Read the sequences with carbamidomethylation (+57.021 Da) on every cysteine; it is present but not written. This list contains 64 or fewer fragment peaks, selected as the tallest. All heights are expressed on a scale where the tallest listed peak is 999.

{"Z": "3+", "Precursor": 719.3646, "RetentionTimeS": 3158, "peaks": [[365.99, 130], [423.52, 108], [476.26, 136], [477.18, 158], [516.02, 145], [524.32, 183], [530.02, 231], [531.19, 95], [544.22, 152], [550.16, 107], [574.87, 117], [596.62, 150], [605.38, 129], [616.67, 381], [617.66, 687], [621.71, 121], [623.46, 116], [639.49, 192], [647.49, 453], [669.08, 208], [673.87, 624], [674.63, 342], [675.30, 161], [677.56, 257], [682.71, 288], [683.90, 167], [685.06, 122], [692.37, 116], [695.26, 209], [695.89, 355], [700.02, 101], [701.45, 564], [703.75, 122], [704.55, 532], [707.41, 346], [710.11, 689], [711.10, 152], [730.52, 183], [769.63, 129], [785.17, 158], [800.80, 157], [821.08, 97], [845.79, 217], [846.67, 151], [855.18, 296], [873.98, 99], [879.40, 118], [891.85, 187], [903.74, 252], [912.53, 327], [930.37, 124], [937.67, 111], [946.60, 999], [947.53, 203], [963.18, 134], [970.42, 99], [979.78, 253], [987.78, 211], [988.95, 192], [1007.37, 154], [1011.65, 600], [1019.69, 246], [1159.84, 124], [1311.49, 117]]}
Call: K(+6.02)PTDGASSSNCVTDISHLVR(+6.02)
Confidence in the match: 0.99
Competing matches: none
Chemical formula: C75[13C]12H146N28O33S
Calculated mass: 2155.0730 Da
Precursor error: -0.5 ppm
Share of listed intensity explained: 32%
Source protein: Nuclear autoantigenic sperm protein (Nasp, Q99MD9)
Organism: Mus musculus
Stretches of unproven order: G5-N10, C11-V12, S16-R20
Ion assignments: 946.60 is y8; 617.66 is y5; 1011.65 is y19^2+; 647.49 is b13-H2O^2+; 912.53 is y17^2+; 855.18 is y16^2+; 979.78 is b19-H2O^2+; 845.79 is y7; 947.53 is y8 isotope; 730.52 is y6; 846.67 is y7 isotope; 476.26 is b10^2+; 963.18 is y18^2+; 365.99 is y6^2+; 423.52 is y7^2+

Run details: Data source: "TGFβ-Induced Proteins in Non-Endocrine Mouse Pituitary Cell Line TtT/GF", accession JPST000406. Origin (species): Mus musculus. Sample details: strain: TtT/GF; material: cultured cells; silac mix: vehicle (light) and TGFβ (heavy); fraction: fraction 15. The protein sample was treated with trypsin for digestion. Mass spectrometer: LTQ Orbitrap. The fragment scans are low resolution (about ±0.5 m/z).